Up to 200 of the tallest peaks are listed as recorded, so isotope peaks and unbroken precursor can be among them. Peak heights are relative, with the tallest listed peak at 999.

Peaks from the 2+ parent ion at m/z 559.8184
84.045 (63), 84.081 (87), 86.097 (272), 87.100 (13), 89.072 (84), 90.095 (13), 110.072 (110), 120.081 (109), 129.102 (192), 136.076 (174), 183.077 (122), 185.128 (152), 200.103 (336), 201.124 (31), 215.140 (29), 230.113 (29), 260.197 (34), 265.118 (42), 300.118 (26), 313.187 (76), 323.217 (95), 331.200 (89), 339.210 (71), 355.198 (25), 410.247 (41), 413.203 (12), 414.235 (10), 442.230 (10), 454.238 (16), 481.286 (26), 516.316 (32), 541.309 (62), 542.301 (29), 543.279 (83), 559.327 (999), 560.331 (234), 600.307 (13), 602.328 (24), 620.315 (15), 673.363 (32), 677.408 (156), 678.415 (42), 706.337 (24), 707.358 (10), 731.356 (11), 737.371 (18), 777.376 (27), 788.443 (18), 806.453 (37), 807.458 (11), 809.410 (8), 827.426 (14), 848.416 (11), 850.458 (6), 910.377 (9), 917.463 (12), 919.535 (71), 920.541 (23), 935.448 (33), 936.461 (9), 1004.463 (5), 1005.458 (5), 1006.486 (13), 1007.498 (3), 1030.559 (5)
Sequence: AQLEPVASPAK[Label:13C(6)15N(2)]
How sure: 99%
Modified residues: a heavy SILAC label on K11
Monoisotopic mass: 1117.6223 Da
Matched intensity: 34%
Bond coverage: 6 of 10
From protein: Plectin (Plec, Q9QXS1)
Precursor neutral mass: 1117.622 Da
Stretches of unproven order: A1-Q2, P5-V6, P9-K11
Annotated peaks: 84.045 -> imm E-H2O | 86.097 -> imm L/I | 87.100 -> imm L/I isotope | 183.077 -> b_2-NH3 | 200.103 -> b_2 | 313.187 -> b_3 | 323.217 -> y_3 | 339.210 -> y_7^2+ | 355.198 -> internal PVAS | 410.247 -> y_4 | 414.235 -> a_4 | 442.230 -> b_4 | 481.286 -> y_5 | 677.408 -> y_7 | 678.415 -> y_7 isotope | 788.443 -> y_8-H2O | 806.453 -> y_8 | 807.458 -> y_8 isotope | 919.535 -> y_9 | 920.541 -> y_9 isotope | 1030.559 -> y_10-NH3

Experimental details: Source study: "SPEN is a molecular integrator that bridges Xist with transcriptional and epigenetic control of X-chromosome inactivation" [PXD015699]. The sample was prepared from Mus musculus. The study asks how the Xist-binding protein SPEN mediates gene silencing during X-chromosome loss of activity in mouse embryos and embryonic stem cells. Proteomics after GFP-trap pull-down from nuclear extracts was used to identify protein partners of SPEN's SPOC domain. Peptides were produced with trypsin as the protease. For these measurements the instrument was Q Exactive HF-X and fragmentation was done by HCD.